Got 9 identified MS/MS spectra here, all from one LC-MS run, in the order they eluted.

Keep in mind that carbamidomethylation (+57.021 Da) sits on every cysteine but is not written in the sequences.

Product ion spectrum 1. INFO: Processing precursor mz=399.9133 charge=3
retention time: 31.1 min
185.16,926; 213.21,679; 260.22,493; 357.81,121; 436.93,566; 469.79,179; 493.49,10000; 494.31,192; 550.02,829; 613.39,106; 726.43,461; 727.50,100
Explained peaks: 185.16 a(2), 213.21 b(2), 260.22 y(2), 436.93 y(9)^2+, 493.49 y(10)^2+, 550.02 y(11)^2+
Peptide: VIISAPGKGDLK
Estimated confidence: 90%
Intensity explained: 92%
Protein: Glyceraldehyde-3-phosphate dehydrogenase (gapC, Q43311)

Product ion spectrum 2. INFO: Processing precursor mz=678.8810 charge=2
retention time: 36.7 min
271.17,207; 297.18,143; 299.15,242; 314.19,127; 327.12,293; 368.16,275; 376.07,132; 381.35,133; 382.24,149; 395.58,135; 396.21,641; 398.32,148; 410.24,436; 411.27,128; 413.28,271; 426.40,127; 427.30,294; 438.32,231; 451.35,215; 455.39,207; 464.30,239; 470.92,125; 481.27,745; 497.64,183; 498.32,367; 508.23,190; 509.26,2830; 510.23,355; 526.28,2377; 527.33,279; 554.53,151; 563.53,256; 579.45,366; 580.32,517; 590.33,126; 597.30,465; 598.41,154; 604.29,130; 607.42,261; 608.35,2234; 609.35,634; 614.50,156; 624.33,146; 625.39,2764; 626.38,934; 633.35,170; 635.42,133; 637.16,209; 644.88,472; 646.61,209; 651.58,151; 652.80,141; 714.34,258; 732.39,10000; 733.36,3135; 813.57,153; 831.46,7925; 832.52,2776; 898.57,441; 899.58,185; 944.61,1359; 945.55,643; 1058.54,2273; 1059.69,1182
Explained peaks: 299.15 b(4), 396.21 b(5)-NH3, 413.28 b(5), 498.32 a(6), 509.26 b(6)-NH3, 510.23 b(6)-NH3 13C, 526.28 b(6), 527.33 b(6) 13C, 579.45 y(12)^2+, 607.42 b(7)-H2O, 608.35 b(7)-NH3, 609.35 b(7)-NH3 13C, 625.39 b(7), 626.38 b(7) 13C, 714.34 y(8)-H2O, 732.39 y(8), 733.36 y(8) 13C, 831.46 y(9), 832.52 y(9) 13C, 944.61 y(10), 945.55 y(10) 13C, 1058.54 y(11), 1059.69 y(11) 13C
Peptide: AGAVNIVPTSTGAAK
Estimated confidence: 99%
Intensity explained: 83%

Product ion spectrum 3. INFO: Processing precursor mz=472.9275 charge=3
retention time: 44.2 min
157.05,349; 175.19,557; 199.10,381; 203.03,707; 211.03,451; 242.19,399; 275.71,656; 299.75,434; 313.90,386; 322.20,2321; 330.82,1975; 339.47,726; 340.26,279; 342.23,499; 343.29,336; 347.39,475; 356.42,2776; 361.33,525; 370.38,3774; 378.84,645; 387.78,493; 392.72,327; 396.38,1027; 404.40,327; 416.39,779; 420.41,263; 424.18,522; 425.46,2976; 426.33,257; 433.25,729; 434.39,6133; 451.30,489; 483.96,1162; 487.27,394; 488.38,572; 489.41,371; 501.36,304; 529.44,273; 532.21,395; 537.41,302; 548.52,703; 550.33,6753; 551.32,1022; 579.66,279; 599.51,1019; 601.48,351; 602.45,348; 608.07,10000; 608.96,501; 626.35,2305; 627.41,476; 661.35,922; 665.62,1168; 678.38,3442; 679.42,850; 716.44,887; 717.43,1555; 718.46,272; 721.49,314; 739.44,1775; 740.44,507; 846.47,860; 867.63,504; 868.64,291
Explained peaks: 203.03 b(2), 322.20 y(2), 370.38 b(7)^2+, 396.38 y(6)^2+, 425.46 b(8)-H2O^2+, 433.25 y(3)-H2O, 434.39 b(8)^2+, 451.30 y(3), 483.96 b(9)^2+, 501.36 y(8)^2+, 550.33 y(4), 551.32 y(4) 13C, 608.07 y(10)^2+, 626.35 b(6), 627.41 b(6) 13C, 661.35 y(5)-NH3, 665.62 y(11)^2+, 678.38 y(5), 679.42 y(5) 13C, 739.44 b(7), 740.44 b(7) 13C, 867.63 b(8), 868.64 b(8) 13C
Peptide: SDGRPIIQVEFR
Estimated confidence: 99%
Intensity explained: 67%
Protein: Heat shock protein 70 (Q6WGI4)

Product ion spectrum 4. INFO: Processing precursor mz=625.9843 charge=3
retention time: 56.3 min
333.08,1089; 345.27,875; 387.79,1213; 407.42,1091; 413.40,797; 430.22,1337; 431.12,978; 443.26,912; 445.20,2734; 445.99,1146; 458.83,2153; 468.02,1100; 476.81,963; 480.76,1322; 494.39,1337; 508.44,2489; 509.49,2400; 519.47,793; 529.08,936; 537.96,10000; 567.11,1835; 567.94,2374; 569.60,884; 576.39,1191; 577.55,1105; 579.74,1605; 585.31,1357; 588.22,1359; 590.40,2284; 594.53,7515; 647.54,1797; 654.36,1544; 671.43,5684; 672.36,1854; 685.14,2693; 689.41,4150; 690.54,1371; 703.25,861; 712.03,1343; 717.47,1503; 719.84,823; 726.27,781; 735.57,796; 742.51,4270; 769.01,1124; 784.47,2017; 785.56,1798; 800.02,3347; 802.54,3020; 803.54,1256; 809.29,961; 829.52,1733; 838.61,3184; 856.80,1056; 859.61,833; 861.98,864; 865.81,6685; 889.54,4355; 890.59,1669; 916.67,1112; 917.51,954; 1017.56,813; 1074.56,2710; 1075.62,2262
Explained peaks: 407.42 y(3), 430.22 b(8)^2+, 443.26 b(4), 458.83 b(9)^2+, 480.76 y(8)^2+, 494.39 b(10)^2+, 508.44 y(4), 537.96 y(10)^2+, 567.94 b(11)^2+, 590.40 b(5), 594.53 y(11)^2+, 671.43 y(5), 685.14 b(13)^2+, 689.41 b(6), 690.54 b(6) 13C, 717.47 y(13)^2+, 726.27 b(14)-H2O^2+, 735.57 b(14)^2+, 742.51 y(6), 784.47 b(7)-H2O, 800.02 b(15)-H2O^2+, 802.54 b(7), 803.54 b(7) 13C, 838.61 y(15)^2+, 859.61 b(8), 865.81 b(16)^2+, 889.54 y(7), 890.59 y(7) 13C, 1017.56 y(9), 1074.56 y(10), 1075.62 y(10) 13C
Peptide: TVNQM(+15.99)VIGGAM(+15.99)AYTFLK
Estimated confidence: 99%
Intensity explained: 67%
Protein: Phosphoglycerate kinase (PGKS, Q66PT2)

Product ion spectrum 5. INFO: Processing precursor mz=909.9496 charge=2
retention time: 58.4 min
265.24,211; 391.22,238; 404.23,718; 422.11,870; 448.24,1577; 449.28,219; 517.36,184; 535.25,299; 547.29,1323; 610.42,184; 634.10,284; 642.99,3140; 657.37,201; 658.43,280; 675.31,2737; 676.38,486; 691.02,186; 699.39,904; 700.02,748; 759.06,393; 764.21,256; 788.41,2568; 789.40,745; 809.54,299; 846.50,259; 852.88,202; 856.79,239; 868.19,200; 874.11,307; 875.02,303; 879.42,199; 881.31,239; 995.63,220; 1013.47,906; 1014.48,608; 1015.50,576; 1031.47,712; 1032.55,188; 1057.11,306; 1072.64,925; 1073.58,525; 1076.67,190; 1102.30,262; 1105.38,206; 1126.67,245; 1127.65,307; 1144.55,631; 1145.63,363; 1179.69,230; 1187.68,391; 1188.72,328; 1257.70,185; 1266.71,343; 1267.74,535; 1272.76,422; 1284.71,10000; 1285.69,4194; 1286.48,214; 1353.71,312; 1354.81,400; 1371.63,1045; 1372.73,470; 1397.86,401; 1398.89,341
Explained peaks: 265.24 a(2), 391.22 y(3), 404.23 b(3)-H2O, 422.11 b(3), 448.24 y(4), 449.28 y(4) 13C, 535.25 b(4), 547.29 y(5), 642.99 y(12)^2+, 657.37 y(6)-H2O, 675.31 y(6), 676.38 y(6) 13C, 699.39 y(13)^2+, 788.41 y(7), 789.40 y(7) 13C, 1013.47 b(9)-H2O, 1031.47 b(9), 1032.55 b(9) 13C, 1072.64 y(10), 1073.58 y(10) 13C, 1126.67 b(10)-H2O, 1127.65 b(10)-NH3, 1144.55 b(10), 1145.63 b(10) 13C, 1187.68 y(11), 1188.72 y(11) 13C, 1266.71 y(12)-H2O, 1272.76 b(11), 1284.71 y(12), 1285.69 y(12) 13C, 1353.71 b(12)-H2O, 1371.63 b(12), 1372.73 b(12) 13C, 1397.86 y(13), 1398.89 y(13) 13C
Peptide: EYELPDGNIIQVGSER
Estimated confidence: 99%
Intensity explained: 82%
Protein: Actin (O65204)

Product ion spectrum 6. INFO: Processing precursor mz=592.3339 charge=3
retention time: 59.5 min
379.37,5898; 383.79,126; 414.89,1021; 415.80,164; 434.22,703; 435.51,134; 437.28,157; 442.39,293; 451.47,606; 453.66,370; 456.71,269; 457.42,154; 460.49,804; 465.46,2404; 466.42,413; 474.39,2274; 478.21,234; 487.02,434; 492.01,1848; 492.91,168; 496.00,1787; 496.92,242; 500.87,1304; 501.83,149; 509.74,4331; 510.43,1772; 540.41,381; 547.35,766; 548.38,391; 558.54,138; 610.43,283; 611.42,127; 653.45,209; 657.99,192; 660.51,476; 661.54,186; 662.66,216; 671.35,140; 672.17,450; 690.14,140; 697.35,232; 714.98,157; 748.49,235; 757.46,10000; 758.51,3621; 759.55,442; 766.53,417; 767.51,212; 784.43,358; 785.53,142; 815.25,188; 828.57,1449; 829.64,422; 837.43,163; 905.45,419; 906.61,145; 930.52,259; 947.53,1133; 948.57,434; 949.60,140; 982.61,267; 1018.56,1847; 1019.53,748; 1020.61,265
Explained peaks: 379.37 y(7)^2+, 414.89 y(8)^2+, 434.22 y(4), 465.46 b(8)-H2O^2+, 474.39 b(8)^2+, 500.87 b(9)-H2O^2+, 509.74 b(9)^2+, 547.35 y(5), 610.43 b(5), 611.42 b(5) 13C, 660.51 y(6), 661.54 y(6) 13C, 697.35 b(6), 757.46 y(7), 758.51 y(7) 13C, 766.53 b(7)-H2O, 767.51 b(7)-H2O 13C, 784.43 b(7), 785.53 b(7) 13C, 828.57 y(8), 829.64 y(8) 13C, 947.53 b(8), 948.57 b(8) 13C, 1018.56 b(9), 1019.53 b(9) 13C
Peptide: IHFVLSSYAPIISAEK
Estimated confidence: 99%
Intensity explained: 73%

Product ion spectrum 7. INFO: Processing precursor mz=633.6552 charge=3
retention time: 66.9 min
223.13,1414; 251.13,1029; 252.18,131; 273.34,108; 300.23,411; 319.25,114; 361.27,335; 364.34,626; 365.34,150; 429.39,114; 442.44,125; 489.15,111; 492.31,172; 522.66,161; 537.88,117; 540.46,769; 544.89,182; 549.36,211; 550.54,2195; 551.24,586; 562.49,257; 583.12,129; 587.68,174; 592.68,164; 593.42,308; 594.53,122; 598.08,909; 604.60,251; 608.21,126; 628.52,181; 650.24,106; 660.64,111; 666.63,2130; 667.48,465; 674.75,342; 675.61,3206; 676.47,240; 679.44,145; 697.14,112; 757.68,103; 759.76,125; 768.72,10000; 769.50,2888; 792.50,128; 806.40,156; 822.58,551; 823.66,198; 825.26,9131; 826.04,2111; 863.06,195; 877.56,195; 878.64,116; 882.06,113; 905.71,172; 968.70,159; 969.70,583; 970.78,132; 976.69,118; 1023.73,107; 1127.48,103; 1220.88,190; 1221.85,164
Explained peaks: 223.13 a(2), 251.13 b(2), 364.34 b(3), 365.34 b(3) 13C, 550.54 b(4) or y(13)^3+, 562.49 y(9)^2+, 593.42 y(5), 594.53 y(5) 13C, 666.63 y(11)-H2O^2+, 675.61 y(11)^2+, 768.72 y(12)^2+, 825.26 y(13)^2+
Peptide: SYLWEPFVFHPSVYK
Estimated confidence: 99%
Intensity explained: 66%

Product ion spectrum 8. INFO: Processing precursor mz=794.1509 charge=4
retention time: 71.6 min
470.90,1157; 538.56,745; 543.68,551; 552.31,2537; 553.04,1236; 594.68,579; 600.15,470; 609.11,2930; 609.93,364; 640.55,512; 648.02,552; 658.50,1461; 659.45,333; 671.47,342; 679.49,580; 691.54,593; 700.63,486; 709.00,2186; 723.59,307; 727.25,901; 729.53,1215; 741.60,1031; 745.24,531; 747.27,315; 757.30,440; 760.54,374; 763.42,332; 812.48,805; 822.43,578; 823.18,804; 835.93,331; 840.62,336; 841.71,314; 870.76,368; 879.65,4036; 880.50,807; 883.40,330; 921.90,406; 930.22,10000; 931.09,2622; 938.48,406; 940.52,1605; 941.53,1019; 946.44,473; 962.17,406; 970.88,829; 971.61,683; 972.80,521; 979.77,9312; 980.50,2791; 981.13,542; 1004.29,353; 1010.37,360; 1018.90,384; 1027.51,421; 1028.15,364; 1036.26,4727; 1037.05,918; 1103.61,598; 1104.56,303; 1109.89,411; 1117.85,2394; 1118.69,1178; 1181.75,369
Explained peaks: 470.90 b(9)^2+, 552.31 b(10)^2+, 609.11 b(11)^2+, 640.55 b(6), 658.50 b(12)^2+, 709.00 b(13)^2+, 723.59 b(7)-H2O, 729.53 y(11)^2+, 741.60 b(7), 812.48 b(8), 822.43 y(13)^2+, 879.65 y(14)^2+, 930.22 y(15)^2+, 940.52 b(9) or b(17)^2+, 979.77 y(16)^2+, 1036.26 y(17)^2+, 1103.61 b(10), 1104.56 b(10) 13C, 1117.85 y(18)^2+
Peptide: FGPKPITAQYLVTNADYIACHFQEYVK
Estimated confidence: 99%
Intensity explained: 63%
Protein: Pyruvate dehydrogenase [NADP(+)], mitochondrial (PNO, Q94IN5)

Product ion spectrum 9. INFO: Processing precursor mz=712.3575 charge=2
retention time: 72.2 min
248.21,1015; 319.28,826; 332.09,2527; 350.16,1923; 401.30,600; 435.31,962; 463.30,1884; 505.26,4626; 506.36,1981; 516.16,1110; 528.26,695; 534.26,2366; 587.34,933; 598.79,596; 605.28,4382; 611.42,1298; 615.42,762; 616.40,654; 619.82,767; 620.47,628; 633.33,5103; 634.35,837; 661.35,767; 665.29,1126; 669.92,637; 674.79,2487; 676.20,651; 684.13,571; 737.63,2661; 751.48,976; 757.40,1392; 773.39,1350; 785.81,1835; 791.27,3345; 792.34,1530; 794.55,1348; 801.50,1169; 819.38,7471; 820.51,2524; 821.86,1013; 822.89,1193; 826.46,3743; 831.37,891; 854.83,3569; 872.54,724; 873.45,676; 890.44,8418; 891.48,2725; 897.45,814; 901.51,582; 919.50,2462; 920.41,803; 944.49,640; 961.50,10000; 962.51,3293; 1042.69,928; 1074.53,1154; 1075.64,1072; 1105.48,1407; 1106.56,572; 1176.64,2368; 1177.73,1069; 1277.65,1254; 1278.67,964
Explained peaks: 248.21 y(2), 319.28 y(3), 332.09 b(3)-H2O, 350.16 b(3), 401.30 y(6)-H2O^2+, 435.31 a(4), 463.30 b(4), 505.26 y(4), 506.36 y(4) 13C, 516.16 b(5)-H2O, 534.26 b(5), 587.34 b(6)-H2O, 605.28 b(6), 611.42 y(10)^2+, 615.42 y(5)-H2O, 633.33 y(5), 634.35 y(5) 13C, 773.39 b(7)-H2O, 791.27 b(7), 792.34 b(7) 13C, 819.38 y(6), 820.51 y(6) 13C, 872.54 y(7)-H2O, 890.44 y(7), 891.48 y(7) 13C, 901.51 b(8)-H2O, 919.50 b(8), 920.41 b(8) 13C, 944.49 y(8)-NH3, 961.50 y(8), 962.51 y(8) 13C, 1074.53 y(9), 1105.48 b(9), 1106.56 b(9) 13C, 1176.64 b(10), 1177.73 b(10) 13C, 1277.65 b(11), 1278.67 b(11) 13C
Peptide: DSFIAAWQWATK
Estimated confidence: 99%
Intensity explained: 73%
Protein: Elongation factor 2 (EF2, Q9M655)

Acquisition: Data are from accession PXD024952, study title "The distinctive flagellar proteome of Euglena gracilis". This one is from Euglena gracilis. Recorded for this sample: strain: Z1; medium: Hutner's medium; material: flagellar fraction. Enzymatic digestion was performed using trypsin. Measured on LTQ Orbitrap Velos (CID). Fragments were measured at unit resolution, so match them within 0.5 m/z.